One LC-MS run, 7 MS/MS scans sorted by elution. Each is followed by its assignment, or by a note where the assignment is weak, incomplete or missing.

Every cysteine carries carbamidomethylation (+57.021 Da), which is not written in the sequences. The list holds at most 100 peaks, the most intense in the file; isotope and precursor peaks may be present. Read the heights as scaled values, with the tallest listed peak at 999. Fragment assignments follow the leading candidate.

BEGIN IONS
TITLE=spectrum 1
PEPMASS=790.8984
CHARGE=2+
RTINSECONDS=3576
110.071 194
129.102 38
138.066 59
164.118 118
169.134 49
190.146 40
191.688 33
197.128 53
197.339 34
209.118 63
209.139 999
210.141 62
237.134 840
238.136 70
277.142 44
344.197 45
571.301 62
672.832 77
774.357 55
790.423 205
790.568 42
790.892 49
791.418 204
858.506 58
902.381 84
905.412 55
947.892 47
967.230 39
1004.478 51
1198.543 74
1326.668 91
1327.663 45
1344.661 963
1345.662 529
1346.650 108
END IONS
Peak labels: 209.139 is a(2)+ | 1344.661 is y(12)+ | 237.134 is b(2)+ | 1345.662 is y(12)+ M+1 | 110.071 is immonium H | 1326.668 is y(12)-H2O+ | 672.832 is y(12)++ | 238.136 is b(2)+ M+1 | 571.301 is y(5)+ | 210.141 is a(2)+ M+1 | 197.128 is internal VP | 169.134 is internal VP-CO | 344.197 is internal PVF | 1327.663 is y(12)-H2O+ M+1 | 129.102 is y(1)-H2O+
Candidate peptides:
1) HVPVFVSEDMVGHK - 60%
2) none of these - 40%

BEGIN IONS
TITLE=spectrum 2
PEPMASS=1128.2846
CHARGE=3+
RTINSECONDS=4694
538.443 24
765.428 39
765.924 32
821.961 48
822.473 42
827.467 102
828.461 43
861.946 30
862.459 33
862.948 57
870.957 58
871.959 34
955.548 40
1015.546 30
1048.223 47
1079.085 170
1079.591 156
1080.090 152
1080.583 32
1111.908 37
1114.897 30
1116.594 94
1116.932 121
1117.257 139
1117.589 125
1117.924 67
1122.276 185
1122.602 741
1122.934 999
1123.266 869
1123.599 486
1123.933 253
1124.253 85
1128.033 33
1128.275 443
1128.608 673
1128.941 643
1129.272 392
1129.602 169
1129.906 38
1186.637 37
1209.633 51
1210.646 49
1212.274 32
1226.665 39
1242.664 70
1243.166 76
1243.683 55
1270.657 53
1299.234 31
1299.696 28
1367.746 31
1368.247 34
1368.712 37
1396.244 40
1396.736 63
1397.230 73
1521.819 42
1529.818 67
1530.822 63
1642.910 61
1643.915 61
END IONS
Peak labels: 1122.934 is precursor-NH3+++ M+1 | 1123.266 is precursor-NH3+++ M+2 | 1122.602 is precursor-NH3+++ | 1128.608 is precursor+++ M+1 | 1128.941 is precursor+++ M+2 | 1123.599 is precursor-NH3+++ M+3 | 1128.275 is precursor+++ | 1129.272 is precursor+++ M+3 | 1122.276 is precursor-H2O+++ | 1079.085 is y(20)++ | 1079.591 is y(20)++ M+1 | 1080.090 is y(20)++ M+2 | 827.467 is y(8)+ | 1243.166 is y(23)++ M+1 | 1397.230 is y(26)++ M+2 | 1242.664 is y(23)++ | 1529.818 is y(14)+ | 1530.822 is y(14)+ M+1 | 1396.736 is y(26)++ M+1 | 1642.910 is y(15)+ | 1643.915 is y(15)+ M+1 | 870.957 is b(16)++ | 1209.633 is b(11)-NH3+ | 1210.646 is b(11)-NH3+ M+1 | 821.961 is y(15)++ | 1521.819 is y(28)++ | 955.548 is y(9)+ | 1396.244 is y(26)++ | 765.428 is y(14)++ | 1226.665 is b(11)+ | 1368.247 is y(25)++ M+1 | 862.459 is b(16)-NH3++ | 1080.583 is y(20)++ M+3 | 765.924 is y(14)++ M+1 | 1299.234 is y(24)++ | 1367.746 is y(25)++ | 861.946 is b(16)-H2O++
Candidate peptides:
1) QLVNHGHILVDGSRVDIPSYQVKPGQTIGVR - 90%
Modifications: none | Backbone bonds with an ion: 10 of 30 | Residues whose order the peaks leave open: Q1-V3, N4-H5, L9-D11, G12-D16, P18-V22, P24-R31

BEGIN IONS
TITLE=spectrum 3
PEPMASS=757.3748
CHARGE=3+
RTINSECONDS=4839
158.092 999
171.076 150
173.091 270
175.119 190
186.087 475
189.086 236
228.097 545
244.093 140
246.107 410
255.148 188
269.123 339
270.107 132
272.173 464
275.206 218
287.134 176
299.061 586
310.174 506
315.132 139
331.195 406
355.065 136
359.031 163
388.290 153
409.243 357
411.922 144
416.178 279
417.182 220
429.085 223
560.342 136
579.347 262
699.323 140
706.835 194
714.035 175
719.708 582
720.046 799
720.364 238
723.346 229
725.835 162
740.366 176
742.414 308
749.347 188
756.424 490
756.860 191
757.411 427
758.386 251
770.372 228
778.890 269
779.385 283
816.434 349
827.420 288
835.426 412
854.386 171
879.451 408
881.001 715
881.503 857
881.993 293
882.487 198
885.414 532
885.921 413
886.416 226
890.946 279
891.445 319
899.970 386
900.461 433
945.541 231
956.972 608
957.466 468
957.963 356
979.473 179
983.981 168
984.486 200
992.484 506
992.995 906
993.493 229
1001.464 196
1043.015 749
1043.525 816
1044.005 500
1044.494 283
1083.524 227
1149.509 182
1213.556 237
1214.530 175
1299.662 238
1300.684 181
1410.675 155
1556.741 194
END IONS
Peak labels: 158.092 is a(2)+ | 992.995 is y(16)++ M+1 | 1043.525 is y(17)++ M+1 | 1043.015 is y(17)++ | 956.972 is y(15)++ | 310.174 is y(2)+ | 992.484 is y(16)++ | 186.087 is b(2)+ | 957.466 is y(15)++ M+1 | 835.426 is y(13)++ | 409.243 is y(3)+ | 957.963 is y(15)++ M+2 | 269.123 is b(3)-H2O+ | 891.445 is y(14)-NH3++ M+1 | 742.414 is y(6)+ | 779.385 is y(12)++ M+1 | 416.178 is internal TADQ | 890.946 is y(14)-NH3++ | 778.890 is y(12)++ | 579.347 is y(5)+ | 1299.662 is y(10)+ | 993.493 is y(16)++ M+2 | 770.372 is y(12)-NH3++ | 984.486 is y(16)-NH3++ M+1 | 287.134 is b(3)+ | 983.981 is y(16)-NH3++ | 270.107 is b(3)-NH3+
Candidate peptides:
1) NATADQIQEYEKHYGIVYK - 99%
Modifications: none | Backbone bonds with an ion: 10 of 18 | Residues whose order the peaks leave open: N1-A2, D5-Q6, Q8-E9, Y10-H13, G15-I16, Y18-K19

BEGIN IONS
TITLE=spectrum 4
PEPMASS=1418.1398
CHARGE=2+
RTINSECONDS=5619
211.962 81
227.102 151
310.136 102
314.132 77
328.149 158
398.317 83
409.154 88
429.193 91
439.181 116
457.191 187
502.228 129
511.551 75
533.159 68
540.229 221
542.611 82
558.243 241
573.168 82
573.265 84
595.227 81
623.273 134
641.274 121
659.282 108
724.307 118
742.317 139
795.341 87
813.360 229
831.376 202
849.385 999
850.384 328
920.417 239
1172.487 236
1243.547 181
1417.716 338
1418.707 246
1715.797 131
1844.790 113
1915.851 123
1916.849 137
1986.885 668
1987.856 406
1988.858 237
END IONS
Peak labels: 849.385 is y(8)+ | 1986.885 is b(19)+ | 850.384 is y(8)+ M+1 | 920.417 is y(9)+ | 831.376 is y(8)-H2O+ | 457.191 is internal PETE | 328.149 is internal PET | 227.102 is internal PE | 1916.849 is b(18)+ M+1 | 623.273 is y(6)+ | 1715.797 is b(16)+ | 502.228 is b(5)+ | 1915.851 is b(18)+ | 1844.790 is b(17)+ | 659.282 is internal PETETT | 310.136 is internal PET-H2O
Candidate peptides:
1) MADAILEAKQGEEEAEEAAPETETTTA - 60%
2) none of these - 40%

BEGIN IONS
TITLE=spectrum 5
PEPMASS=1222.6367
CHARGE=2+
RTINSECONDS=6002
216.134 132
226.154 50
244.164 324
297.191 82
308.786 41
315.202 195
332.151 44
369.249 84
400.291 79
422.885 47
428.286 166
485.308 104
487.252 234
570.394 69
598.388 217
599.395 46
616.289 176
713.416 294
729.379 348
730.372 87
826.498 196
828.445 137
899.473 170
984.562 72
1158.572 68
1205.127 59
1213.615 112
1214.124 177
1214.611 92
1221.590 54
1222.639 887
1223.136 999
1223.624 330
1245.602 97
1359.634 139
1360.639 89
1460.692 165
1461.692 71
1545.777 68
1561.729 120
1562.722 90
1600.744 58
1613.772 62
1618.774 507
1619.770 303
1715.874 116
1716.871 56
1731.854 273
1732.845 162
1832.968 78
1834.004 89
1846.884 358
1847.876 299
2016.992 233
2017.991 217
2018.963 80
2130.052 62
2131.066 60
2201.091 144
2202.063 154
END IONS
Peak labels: 1223.136 is precursor++ M+1 | 1222.639 is precursor++ | 1618.774 is y(16)+ | 1846.884 is y(18)+ | 729.379 is y(7)+ | 244.164 is y(2)+ | 1619.770 is y(16)+ M+1 | 1847.876 is y(18)+ M+1 | 713.416 is b(7)+ | 1731.854 is y(17)+ | 487.252 is y(5)+ | 2016.992 is y(20)+ | 2017.991 is y(20)+ M+1 | 598.388 is b(6)+ | 826.498 is b(8)+ | 315.202 is b(3)+ | 1214.124 is precursor-H2O++ M+1 | 616.289 is y(6)+ | 899.473 is y(9)+ | 428.286 is b(4)+ | 1460.692 is y(14)+ | 1732.845 is y(17)+ M+1 | 2201.091 is b(22)+ | 1359.634 is y(13)+ | 828.445 is y(8)+ | 216.134 is b(2)+ | 1561.729 is y(15)+ | 1715.874 is b(17)+ | 1213.615 is precursor-H2O++ | 485.308 is b(5)+ | 1245.602 is y(12)+ | 1562.722 is y(15)+ M+1 | 1360.639 is y(13)+ M+1 | 297.191 is b(3)-H2O+ | 400.291 is a(4)+ | 984.562 is b(10)+ | 1461.692 is y(14)+ M+1 | 570.394 is a(6)+ | 1158.572 is y(11)+ | 1545.777 is b(15)+ | 2130.052 is y(21)+ | 2131.066 is y(21)+ M+1 | 1600.744 is y(16)-H2O+ | 1716.871 is b(17)+ M+1 | 226.154 is y(2)-H2O+ | 599.395 is b(6)+ M+1
Candidate peptides:
1) SKVIGIDLGTTNSCVAVLEGGEPK - 99%
Modifications: only the fixed ones | Backbone bonds with an ion: 18 of 23 | Residues whose order the peaks leave open: S1-K2, C14-V15, G20-E22, P23-K24

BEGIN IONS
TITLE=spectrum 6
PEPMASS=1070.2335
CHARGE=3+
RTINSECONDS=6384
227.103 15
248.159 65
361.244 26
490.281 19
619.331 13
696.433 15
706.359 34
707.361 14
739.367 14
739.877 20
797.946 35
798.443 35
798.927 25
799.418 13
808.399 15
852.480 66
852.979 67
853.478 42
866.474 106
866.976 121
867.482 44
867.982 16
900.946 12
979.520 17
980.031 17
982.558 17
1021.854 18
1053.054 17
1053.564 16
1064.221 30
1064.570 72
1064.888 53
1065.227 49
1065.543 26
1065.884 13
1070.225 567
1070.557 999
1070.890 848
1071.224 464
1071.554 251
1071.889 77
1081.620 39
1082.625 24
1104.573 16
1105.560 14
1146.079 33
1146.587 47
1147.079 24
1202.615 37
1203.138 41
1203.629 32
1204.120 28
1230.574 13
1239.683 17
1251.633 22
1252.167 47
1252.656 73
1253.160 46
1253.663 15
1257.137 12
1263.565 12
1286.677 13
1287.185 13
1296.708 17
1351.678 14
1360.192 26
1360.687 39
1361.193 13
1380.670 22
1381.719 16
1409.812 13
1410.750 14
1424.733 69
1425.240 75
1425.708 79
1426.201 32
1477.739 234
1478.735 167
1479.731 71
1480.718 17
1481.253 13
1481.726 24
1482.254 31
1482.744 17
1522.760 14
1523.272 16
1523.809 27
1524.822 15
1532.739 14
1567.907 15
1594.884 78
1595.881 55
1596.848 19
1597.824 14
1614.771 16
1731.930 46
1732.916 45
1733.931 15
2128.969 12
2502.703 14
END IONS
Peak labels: 1070.557 is precursor+++ M+1 | 1070.890 is precursor+++ M+2 | 1070.225 is precursor+++ | 1071.224 is precursor+++ M+3 | 1477.739 is y(13)+ | 1478.735 is y(13)+ M+1 | 866.976 is b(18)++ M+1 | 866.474 is b(18)++ | 1594.884 is b(17)+ | 1425.240 is b(28)++ M+1 | 1064.570 is precursor-NH3+++ | 1479.731 is y(13)+ M+2 | 1424.733 is b(28)++ | 248.159 is y(2)+ | 1595.881 is b(17)+ M+1 | 1252.167 is b(25)++ | 1146.587 is b(23)++ M+1 | 1731.930 is b(18)+ | 867.482 is b(18)++ M+2 | 1081.620 is b(11)+ | 1360.687 is b(27)++ M+1 | 1202.615 is b(24)++ | 798.443 is b(17)++ M+1 | 797.946 is b(17)++ | 706.359 is y(6)+ | 1146.079 is b(23)++ | 1064.221 is precursor-H2O+++ | 1360.192 is b(27)++ | 361.244 is y(3)+ | 1147.079 is b(23)++ M+2 | 1082.625 is b(11)+ M+1 | 1380.670 is y(12)+ | 1251.633 is y(11)+ | 490.281 is y(4)+ | 1296.708 is b(14)+ | 979.520 is b(20)++ | 1053.054 is b(21)++ | 1239.683 is b(13)+ | 982.558 is b(10)+ | 1053.564 is b(21)++ M+1 | 1523.272 is b(30)-H2O++ M+1 | 1104.573 is y(10)+ | 867.982 is b(18)++ M+3 | 1614.771 is y(14)+ | 696.433 is b(6)+ | 227.103 is internal PE | 1351.678 is b(27)-NH3++ | 739.367 is y(13)++ | 707.361 is y(6)+ M+1 | 1522.760 is b(30)-H2O++ | 1105.560 is y(21)-NH3++ | 1286.677 is b(26)-H2O++ | 1361.193 is b(27)++ M+2 | 1409.812 is b(15)+ | 619.331 is y(5)+ | 1287.185 is b(26)-H2O++ M+1 | 1481.253 is b(29)++ | 1257.137 is y(25)++
Candidate peptides:
1) IRELAIGGTAVGTGINAHPEFGELVSEEITK - 99%
Modifications: none | Backbone bonds with an ion: 18 of 30 | Residues whose order the peaks leave open: I1-I6, G7-A10, G12-T13, N16-A17, G22-E23, T30-K31

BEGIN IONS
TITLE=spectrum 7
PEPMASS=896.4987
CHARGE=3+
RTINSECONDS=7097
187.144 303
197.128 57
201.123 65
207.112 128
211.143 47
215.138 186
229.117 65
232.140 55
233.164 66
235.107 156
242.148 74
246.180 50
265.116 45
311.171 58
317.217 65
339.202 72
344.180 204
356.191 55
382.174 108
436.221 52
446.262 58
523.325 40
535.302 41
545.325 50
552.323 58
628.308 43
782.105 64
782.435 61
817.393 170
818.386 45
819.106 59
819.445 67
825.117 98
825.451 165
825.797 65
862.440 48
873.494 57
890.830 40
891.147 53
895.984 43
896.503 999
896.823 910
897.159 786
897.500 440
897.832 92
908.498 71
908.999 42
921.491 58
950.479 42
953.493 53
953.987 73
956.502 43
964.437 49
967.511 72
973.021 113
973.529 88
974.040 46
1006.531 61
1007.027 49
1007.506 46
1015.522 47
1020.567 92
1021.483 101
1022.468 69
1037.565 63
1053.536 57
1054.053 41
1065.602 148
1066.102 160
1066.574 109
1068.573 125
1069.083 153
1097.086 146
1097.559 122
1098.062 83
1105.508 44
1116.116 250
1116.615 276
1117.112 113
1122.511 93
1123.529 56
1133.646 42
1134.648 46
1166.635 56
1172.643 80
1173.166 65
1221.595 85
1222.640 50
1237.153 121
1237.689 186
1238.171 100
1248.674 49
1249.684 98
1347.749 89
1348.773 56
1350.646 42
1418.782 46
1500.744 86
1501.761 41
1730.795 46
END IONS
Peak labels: 187.144 is a(2)+ | 1116.615 is y(21)++ M+1 | 1116.116 is y(21)++ | 344.180 is b(3)+ | 215.138 is b(2)+ | 825.451 is y(23)+++ M+1 | 1066.102 is y(20)++ M+1 | 1065.602 is y(20)++ | 1237.153 is y(23)++ | 973.021 is y(18)++ | 1117.112 is y(21)++ M+2 | 825.117 is y(23)+++ | 973.529 is y(18)++ M+1 | 1172.643 is y(22)++ | 908.498 is y(17)++ | 317.217 is y(3)+ | 782.105 is y(22)+++ | 1006.531 is b(19)-H2O++ | 782.435 is y(22)+++ M+1 | 921.491 is b(17)++ | 446.262 is y(4)+ | 197.128 is b(2)-H2O+ | 246.180 is y(2)+ | 545.325 is y(5)+ | 1007.027 is b(19)-H2O++ M+1 | 1015.522 is b(19)++ | 974.040 is y(18)++ M+2 | 956.502 is b(18)-NH3++ | 908.999 is y(17)++ M+1 | 890.830 is precursor-NH3+++
Candidate peptides:
1) TIEITGKEISNALRDTVSTIVEAVK - 99%
Modifications: none | Backbone bonds with an ion: 12 of 24 | Residues whose order the peaks leave open: T1-I2, G6-K7, I9-V17, S18-T19, V24-K25

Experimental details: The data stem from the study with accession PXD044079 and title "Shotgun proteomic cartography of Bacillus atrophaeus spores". Derived from Bacillus atrophaeus ATCC 9372. Experimental condition: strain: ATCC 9372; material: spores; extract: SDS-PAGE single band, trypsin digest. Digested with trypsin. Spectra were acquired on Q Exactive HF.